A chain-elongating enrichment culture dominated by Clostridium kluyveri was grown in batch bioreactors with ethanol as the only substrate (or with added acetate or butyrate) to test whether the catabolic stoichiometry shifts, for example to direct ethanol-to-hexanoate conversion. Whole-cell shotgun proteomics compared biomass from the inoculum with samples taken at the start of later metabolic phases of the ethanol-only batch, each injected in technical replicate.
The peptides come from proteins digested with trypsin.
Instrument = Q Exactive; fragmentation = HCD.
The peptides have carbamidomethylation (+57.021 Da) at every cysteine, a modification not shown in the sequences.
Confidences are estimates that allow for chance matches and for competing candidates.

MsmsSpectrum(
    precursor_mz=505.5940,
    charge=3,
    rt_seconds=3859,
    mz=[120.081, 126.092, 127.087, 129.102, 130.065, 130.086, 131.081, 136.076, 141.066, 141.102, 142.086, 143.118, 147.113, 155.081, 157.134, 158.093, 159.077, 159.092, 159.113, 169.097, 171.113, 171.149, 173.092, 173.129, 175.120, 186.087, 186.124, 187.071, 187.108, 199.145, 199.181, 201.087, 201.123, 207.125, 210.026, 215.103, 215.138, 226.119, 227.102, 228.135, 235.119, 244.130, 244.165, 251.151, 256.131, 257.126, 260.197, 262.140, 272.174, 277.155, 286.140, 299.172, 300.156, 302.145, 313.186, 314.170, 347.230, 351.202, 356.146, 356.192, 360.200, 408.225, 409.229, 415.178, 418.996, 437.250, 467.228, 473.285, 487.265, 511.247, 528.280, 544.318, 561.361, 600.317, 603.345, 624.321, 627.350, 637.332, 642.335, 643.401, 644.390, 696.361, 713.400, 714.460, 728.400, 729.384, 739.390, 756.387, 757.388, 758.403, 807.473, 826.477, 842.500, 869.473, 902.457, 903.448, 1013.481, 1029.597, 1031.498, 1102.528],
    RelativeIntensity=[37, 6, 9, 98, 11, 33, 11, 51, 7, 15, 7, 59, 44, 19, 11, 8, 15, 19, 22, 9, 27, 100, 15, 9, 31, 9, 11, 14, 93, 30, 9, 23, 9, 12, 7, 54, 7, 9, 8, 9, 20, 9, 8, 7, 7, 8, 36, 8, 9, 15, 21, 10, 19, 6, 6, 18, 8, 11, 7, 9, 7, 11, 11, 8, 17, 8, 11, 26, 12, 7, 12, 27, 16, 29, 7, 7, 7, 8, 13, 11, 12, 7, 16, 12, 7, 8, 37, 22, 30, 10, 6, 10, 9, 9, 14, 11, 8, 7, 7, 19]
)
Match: VVDVAEYPHPGFGK (0.99)
Backbone bonds with an ion: 10 of 13 | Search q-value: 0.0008 | Stretches of unproven order: H9-P10, F12-G13
Peak assignments: {"147.113": "y(1)", "351.202": "y(3)", "408.225": "y(4)", "642.335": "y(6)", "739.390": "y(7)", "902.457": "y(8)", "1031.498": "y(9)", "1102.528": "y(10)", "199.145": "b(2)", "314.170": "b(3)", "129.102": "y(1)-H2O", "130.086": "y(1)-NH3", "186.124": "y(2)-H2O", "187.108": "y(2)-NH3", "1013.481": "y(9)-H2O", "171.149": "a(2)", "286.140": "int(DVA)", "300.156": "int(VAE)", "120.081": "imm(F)", "136.076": "imm(Y)"}
Probable second peptide in the scan: LREEVEIVAINAR/3 at m/z 504.62, with y(1) 175.120, y(3) 360.200, y(4) 473.285, b(4) 528.280, y(5) 544.318, b(5) 627.350, b(6) 756.387, b(7) 869.473